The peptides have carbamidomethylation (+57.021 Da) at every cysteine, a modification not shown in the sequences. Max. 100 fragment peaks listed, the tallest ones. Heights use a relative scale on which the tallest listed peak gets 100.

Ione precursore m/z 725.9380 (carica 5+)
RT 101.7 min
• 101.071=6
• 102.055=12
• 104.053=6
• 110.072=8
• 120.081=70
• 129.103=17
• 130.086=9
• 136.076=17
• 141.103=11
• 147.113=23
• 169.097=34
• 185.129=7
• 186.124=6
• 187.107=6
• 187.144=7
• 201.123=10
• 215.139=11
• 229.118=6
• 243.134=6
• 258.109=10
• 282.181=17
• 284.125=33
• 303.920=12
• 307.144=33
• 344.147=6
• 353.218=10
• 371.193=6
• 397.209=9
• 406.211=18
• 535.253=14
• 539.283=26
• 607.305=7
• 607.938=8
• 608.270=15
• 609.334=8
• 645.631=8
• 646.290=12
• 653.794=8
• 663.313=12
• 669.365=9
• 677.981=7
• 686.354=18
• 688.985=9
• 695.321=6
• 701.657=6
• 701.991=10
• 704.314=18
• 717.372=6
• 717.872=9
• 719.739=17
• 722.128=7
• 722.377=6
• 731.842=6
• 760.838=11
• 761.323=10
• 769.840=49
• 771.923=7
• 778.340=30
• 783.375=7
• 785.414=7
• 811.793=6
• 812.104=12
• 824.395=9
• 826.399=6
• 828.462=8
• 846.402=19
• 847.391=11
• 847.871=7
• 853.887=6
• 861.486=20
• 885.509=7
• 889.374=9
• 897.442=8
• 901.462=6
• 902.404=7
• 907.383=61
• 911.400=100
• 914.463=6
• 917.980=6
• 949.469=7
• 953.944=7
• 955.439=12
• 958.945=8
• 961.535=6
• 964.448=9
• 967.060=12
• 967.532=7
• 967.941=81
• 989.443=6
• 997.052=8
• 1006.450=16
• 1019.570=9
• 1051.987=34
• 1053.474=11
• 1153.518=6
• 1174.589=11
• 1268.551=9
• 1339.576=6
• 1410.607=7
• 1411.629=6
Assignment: KAHCLSEVEHDTMPADLPAIAADFVEDQEVCK, 99%
Molecular formula: C154H241N41O54S3 | Monoisotopic mass: 3624.6535 Da | Error: +0.0 ppm | Bond coverage: 20 of 31 | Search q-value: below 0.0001 | Taxon: Mus musculus | Observed mass: 3624.654 Da | Order not fixed by the main ion series: K1-D11, P14-A15
Fragment matches:
101.071 → immonium Q
102.055 → immonium E
104.053 → immonium M
110.072 → immonium H
120.081 → immonium F
129.103 → y1-18
130.086 → y1-17
141.103 → internal PA-28
147.113 → y1
169.097 → internal PA
185.129 → internal AI
201.123 → internal LS
229.118 → internal EV
258.109 → internal QE
282.181 → internal LPA
284.125 → internal PAD
307.144 → y2
344.147 → internal VED
353.218 → internal PAIA
371.193 → internal IAAD
397.209 → internal PADL
406.211 → y3
535.253 → y4
539.283 → internal PAIAAD
607.938 → b16^3
608.270 → b16^3 13C
645.631 → b17^3
646.290 → y5-17
653.794 → b11^2
663.313 → y5
677.981 → b18^3
695.321 → b12-18^2
701.657 → b19^3
701.991 → b19^3 13C
704.314 → b12^2
760.838 → b13-18^2
769.840 → b13^2
778.340 → y6
846.402 → y15^2
853.887 → b15^2
889.374 → y7-18
907.383 → y7
911.400 → b16^2
958.945 → b17-18^2
967.941 → b17^2
1006.450 → y8
1051.987 → b19^2
1153.518 → y9
1268.551 → y10
1339.576 → y11
1410.607 → y12

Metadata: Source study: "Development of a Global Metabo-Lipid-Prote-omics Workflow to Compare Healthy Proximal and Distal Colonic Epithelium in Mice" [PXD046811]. The specimen is from Mus musculus. The proteins had been digested by trypsin. These are HCD spectra acquired on Q Exactive HF-X.